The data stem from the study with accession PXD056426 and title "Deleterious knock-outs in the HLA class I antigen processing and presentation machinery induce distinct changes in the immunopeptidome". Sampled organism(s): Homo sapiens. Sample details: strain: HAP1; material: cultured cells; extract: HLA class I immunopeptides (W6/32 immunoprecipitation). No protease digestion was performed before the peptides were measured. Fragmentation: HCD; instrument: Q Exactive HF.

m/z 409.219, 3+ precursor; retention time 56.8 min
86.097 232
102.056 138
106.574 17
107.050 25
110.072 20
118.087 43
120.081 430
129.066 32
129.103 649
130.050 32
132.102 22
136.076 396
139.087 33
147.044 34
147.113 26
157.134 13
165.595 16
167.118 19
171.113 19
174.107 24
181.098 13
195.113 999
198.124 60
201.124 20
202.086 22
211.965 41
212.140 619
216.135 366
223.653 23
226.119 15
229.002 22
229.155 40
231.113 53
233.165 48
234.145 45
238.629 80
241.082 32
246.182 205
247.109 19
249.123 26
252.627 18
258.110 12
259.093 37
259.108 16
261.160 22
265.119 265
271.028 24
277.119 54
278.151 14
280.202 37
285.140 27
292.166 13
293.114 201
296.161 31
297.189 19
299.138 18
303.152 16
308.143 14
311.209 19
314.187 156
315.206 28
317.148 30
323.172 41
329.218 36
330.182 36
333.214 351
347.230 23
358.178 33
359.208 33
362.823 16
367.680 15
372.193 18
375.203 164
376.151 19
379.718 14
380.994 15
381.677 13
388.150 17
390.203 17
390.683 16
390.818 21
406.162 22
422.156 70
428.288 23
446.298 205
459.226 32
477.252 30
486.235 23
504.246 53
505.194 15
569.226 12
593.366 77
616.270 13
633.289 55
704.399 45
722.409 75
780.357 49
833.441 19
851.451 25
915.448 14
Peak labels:
mz,ion
86.10,immonium L/I
102.06,immonium E
118.09,y1
120.08,immonium F
223.65,y4²⁺
229.16,y2-NH3
246.18,y2
297.19,y5²⁺
308.14,b5-H2O²⁺
317.15,b5²⁺
376.15,b3
381.68,b6-H2O²⁺
390.68,b6²⁺
428.29,y4-H2O
446.30,y4
505.19,b4
593.37,y5
616.27,b5-NH3
633.29,b5
780.36,b6
Ranked matches:
1. M(+15.99)LDEKFTVKV: 0.80
2. another sequence or form: 0.20
Observed mass: 1224.635 Da